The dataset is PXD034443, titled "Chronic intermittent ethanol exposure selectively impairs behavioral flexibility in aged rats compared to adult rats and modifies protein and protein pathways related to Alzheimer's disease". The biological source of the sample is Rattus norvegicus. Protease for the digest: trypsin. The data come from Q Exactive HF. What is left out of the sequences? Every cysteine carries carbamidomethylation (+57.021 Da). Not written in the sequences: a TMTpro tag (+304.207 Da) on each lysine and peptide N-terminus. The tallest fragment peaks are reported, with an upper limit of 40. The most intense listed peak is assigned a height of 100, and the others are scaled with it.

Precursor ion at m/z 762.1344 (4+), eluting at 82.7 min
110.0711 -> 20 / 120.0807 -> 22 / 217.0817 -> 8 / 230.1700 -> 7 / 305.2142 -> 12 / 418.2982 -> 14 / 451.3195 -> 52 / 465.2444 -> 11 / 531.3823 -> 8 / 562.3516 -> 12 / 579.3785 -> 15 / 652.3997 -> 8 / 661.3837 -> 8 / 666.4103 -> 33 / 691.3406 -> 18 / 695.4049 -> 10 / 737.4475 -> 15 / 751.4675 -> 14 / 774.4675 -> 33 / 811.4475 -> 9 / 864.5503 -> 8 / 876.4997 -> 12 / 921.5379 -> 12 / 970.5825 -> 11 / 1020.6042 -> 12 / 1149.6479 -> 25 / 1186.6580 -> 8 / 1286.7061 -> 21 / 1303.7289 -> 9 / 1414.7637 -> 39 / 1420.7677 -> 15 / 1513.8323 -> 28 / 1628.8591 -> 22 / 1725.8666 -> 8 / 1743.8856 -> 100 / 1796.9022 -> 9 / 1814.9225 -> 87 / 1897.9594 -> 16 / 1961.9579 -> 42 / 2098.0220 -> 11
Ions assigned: 110.07 H immonium, 120.08 F immonium, 217.08 internal SE, 305.21 cleaved tag, 418.30 b1, 451.32 y1, 531.38 b2, 562.35 y2-NH3, 579.38 y2, 666.41 y3, 737.45 y4, 774.47 b4, 921.54 b5, 1020.60 b6, 1149.65 b7, 1286.71 b8, 1414.76 b9, 1513.83 b10, 1628.86 b11, 1725.87 b12-H2O, 1743.89 b12, 1796.90 b13-H2O, 1814.92 b13
Best match: ILQDFVEHQVDDAMM[Oxidation]SEASQK - low; else ILQDFVEHQVDDAM[Oxidation]MSEASQK - low
These differ only in where the modification sits.
Neutral mass: 3044.508 Da